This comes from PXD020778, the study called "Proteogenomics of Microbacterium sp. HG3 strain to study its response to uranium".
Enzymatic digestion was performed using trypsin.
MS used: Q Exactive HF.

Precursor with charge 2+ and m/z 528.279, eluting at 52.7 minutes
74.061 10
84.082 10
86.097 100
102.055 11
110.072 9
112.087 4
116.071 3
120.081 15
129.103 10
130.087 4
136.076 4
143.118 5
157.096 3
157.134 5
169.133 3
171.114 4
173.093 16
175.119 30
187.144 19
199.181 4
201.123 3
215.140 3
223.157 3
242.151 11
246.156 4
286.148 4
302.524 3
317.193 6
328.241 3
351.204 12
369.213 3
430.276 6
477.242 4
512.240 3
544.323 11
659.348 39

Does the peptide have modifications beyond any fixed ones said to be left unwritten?
Reportable modification: yes; cyclisation to pyroglutamate on the N-terminus.

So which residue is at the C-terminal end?
That is arginine (R).

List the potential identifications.
[-17.0265]-QATIDNLAAR
Reliability: 0.99
Close rivals: none

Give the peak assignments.
- imm. T, 74.061
- imm. L/I, 86.097
- imm. R-17, 112.087
- int. AT, 173.093
- y1, 175.119
- int. TI-28, 187.144
- int. TI, 215.140
- y2, 246.156
- y3, 317.193
- y4, 430.276
- b5, 512.240
- y5, 544.323
- y6, 659.348

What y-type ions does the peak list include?
y1, y2, y3, y4, y5 and y6.